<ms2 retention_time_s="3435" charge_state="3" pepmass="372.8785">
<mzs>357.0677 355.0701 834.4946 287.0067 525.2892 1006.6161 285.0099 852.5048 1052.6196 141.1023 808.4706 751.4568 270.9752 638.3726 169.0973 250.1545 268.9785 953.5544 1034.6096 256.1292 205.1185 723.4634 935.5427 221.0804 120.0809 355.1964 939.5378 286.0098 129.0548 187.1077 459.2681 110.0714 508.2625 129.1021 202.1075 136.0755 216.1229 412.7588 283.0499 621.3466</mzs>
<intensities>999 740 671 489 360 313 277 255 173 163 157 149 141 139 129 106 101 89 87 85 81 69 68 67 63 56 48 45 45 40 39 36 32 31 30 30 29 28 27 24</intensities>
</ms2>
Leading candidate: RRPDLLTM(ox)V - 99%
Elemental formula: C47H85N15O14S | Calculated monoisotopic mass: 1115.6121 Da | Share of listed intensity explained: 27% | Bond coverage: 4 of 8 | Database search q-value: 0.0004 | From protein: Astrocytic phosphoprotein PEA-15 (PEA15, Q15121) | Neutral mass: 1115.614 Da | Stretches of unproven order: R1-D4, M8-V9
Interpreted peaks: b4-NH3 at 508.2625 | b4 at 525.2892 | b5-NH3 at 621.3466 | b5 at 638.3726 | a6 at 723.4634 | b6 at 751.4568 | b7-H2O at 834.4946 | b7 at 852.5048 | b8-CH4SO at 935.5427

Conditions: The material is from Homo sapiens. Conditions of this sample: material: primary tumor tissue (large intestine); clinical group: colorectal adenocarcinoma; extract: HLA class I peptides (W6/32 immunoprecipitation). No enzymatic digestion preceded the measurement of these peptides. The instrument was Orbitrap Ascend.